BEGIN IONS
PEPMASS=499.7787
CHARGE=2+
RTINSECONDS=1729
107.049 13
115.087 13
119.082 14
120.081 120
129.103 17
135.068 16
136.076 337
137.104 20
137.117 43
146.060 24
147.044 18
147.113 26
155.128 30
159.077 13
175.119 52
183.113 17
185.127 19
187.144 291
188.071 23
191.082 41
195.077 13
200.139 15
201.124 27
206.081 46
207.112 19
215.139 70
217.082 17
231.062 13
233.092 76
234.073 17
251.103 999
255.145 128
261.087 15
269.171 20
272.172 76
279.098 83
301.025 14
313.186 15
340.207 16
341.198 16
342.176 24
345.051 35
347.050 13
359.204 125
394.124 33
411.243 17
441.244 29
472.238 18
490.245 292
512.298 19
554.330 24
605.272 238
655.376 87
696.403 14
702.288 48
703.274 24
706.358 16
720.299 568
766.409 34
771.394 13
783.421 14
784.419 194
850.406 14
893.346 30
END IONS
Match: TLETLQQR(+10.01)
Assignment confidence: 90%
Modifications: a heavy SILAC label on R8
Chemical formula: C35[13C]6H73N9[15N]4O15
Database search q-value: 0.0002
Protein: Golgin subfamily A member 4 (GOLGA4, Q13439)
Residues: 280-287
Neutral mass: 997.543 Da
Peak annotations:
m/z 185.127: y1+
m/z 187.144: a2+
m/z 215.139: b2+
m/z 313.186: y2+
m/z 441.244: y3+
m/z 554.330: y4+
m/z 655.376: y5+
m/z 766.409: y6-H2O+
m/z 784.419: y6+

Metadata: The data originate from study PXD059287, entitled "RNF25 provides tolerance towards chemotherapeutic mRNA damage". Organism of origin: Homo sapiens. Sample details: strain: HAP1; material: cells; dose: 5 µM; time: 4 hours; extract: diGly (ubiquitin remnant) peptide enrichment. Digestion: trypsin. Measured on Q Exactive Plus (HCD).